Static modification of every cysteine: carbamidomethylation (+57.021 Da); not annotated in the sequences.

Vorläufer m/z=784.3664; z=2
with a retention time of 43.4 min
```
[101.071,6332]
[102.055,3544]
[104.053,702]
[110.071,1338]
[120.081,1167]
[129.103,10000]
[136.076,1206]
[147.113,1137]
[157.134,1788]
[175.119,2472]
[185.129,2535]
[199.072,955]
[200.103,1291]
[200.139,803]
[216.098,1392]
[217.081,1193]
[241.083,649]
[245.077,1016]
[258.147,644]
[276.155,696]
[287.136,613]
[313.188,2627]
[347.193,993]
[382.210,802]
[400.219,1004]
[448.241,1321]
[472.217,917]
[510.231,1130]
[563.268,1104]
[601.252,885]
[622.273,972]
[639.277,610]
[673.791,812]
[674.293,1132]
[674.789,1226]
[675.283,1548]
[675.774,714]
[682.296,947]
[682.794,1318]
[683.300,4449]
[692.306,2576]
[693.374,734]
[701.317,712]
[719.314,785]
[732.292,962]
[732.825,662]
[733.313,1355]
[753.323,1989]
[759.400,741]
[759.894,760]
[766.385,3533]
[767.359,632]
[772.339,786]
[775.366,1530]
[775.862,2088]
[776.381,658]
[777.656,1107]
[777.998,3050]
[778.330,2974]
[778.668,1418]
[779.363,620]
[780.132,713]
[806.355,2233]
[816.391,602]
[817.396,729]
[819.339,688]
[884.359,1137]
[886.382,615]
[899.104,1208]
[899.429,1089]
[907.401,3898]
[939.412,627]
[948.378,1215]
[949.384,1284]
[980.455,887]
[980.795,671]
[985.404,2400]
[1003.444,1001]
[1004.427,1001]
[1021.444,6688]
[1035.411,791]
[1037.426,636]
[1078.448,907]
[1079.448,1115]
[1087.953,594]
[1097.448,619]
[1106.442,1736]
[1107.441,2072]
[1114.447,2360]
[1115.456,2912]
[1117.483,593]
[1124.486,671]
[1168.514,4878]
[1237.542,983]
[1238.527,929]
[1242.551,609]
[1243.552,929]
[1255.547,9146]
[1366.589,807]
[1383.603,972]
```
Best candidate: LAQSFNTNEDTAEK
Est. probability: 0.99
Modifications: none
Elemental formula: C65H102N18O27
Monoisotopic mass: 1566.7162 Da
Error: +1.3 ppm
Matched intensity: 51%
Backbone bonds with an ion: 12 of 13
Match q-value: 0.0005
Measured neutral mass: 1566.718 Da
Termini: one end was not made by the enzyme
Residues whose order the peaks leave open: L1-A2
Peaks accounted for: 101.07 (imm(Q)); 102.06 (imm(E)); 120.08 (imm(F)); 129.10 (y1-H2O); 147.11 (y1); 157.13 (a2); 185.13 (b2); 258.15 (y2-H2O); 276.16 (y2); 287.14 (AQS internal); 313.19 (b3); 347.19 (y3); 382.21 (b4-H2O); 400.22 (b4); 448.24 (y4); 563.27 (y5); 675.28 (y6-NH3); 683.30 (y12-H2O 2+); 692.31 (y6); 719.31 (y13-NH3 2+); 775.37 (prec-H2O 2+); 775.86 (prec-H2O 2+ M+1); 806.36 (y7); 907.40 (y8); 1004.43 (y9-NH3); 1021.44 (y9); 1168.51 (y10); 1237.54 (y11-H2O); 1238.53 (y11-NH3); 1255.55 (y11); 1366.59 (y12-NH3); 1383.60 (y12)

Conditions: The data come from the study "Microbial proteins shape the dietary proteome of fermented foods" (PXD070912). Experimental condition: material: tempeh; extract: SDS lysate, S-Trap tryptic peptides. Protease used: trypsin. Precursors were fragmented using HCD; instrument: Orbitrap Exploris 480.